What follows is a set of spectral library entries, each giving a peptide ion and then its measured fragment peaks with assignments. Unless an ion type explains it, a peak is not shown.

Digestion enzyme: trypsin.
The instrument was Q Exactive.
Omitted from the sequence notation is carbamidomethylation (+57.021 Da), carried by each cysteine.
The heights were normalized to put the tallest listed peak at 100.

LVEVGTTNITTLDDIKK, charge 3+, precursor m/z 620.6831
• mz[102.055] = 6 = imm. E
• mz[129.103] = 38 = y1-H2O
• mz[131.081] = 6 = internal-GT-CO
• mz[147.113] = 15 = y1
• mz[159.076] = 6 = internal-GT
• mz[185.165] = 100 = a2
• mz[200.140] = 12 = internal-NI-CO
• mz[201.123] = 46 = internal-VE-CO
• mz[211.108] = 21 = internal-VE-H2O
• mz[213.160] = 41 = b2
• mz[216.098] = 11 = internal-TN
• mz[228.134] = 84 = internal-NI
• mz[229.118] = 16 = internal-VE
• mz[240.134] = 6 = internal-VGT-H2O
• mz[258.145] = 7 = internal-VGT
• mz[275.208] = 13 = y2
• mz[342.204] = 11 = b3
• mz[344.146] = 11 = internal-LDD
• mz[388.291] = 8 = y3
• mz[503.317] = 7 = y4
• mz[618.348] = 9 = y5
• mz[731.427] = 11 = y6
• mz[832.475] = 22 = y7
• mz[933.525] = 64 = y8
• mz[1046.610] = 10 = y9
• mz[1261.686] = 8 = y11
Match probability: 99%

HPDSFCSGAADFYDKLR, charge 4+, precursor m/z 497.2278
• mz[101.070] = 7 = internal-GA-CO
• mz[110.072] = 31 = imm. H
• mz[120.081] = 100 = imm. F
• mz[129.066] = 10 = internal-GA
• mz[133.044] = 28 = imm. C(cam)
• mz[136.076] = 19 = imm. Y
• mz[145.061] = 16 = internal-SG
• mz[175.120] = 20 = y1
• mz[216.099] = 16 = internal-SGA
• mz[235.121] = 24 = b2
• mz[288.204] = 7 = y2
• mz[332.136] = 28 = b3-H2O
• mz[416.299] = 24 = y3
• mz[419.165] = 13 = b4-H2O
• mz[437.179] = 30 = b4
• mz[531.327] = 18 = y4
• mz[566.237] = 10 = b5-H2O
• mz[584.247] = 8 = b5
• mz[694.391] = 35 = y5
• mz[841.458] = 41 = y6
• mz[956.485] = 36 = y7
• mz[1027.528] = 23 = y8
Match probability: 99%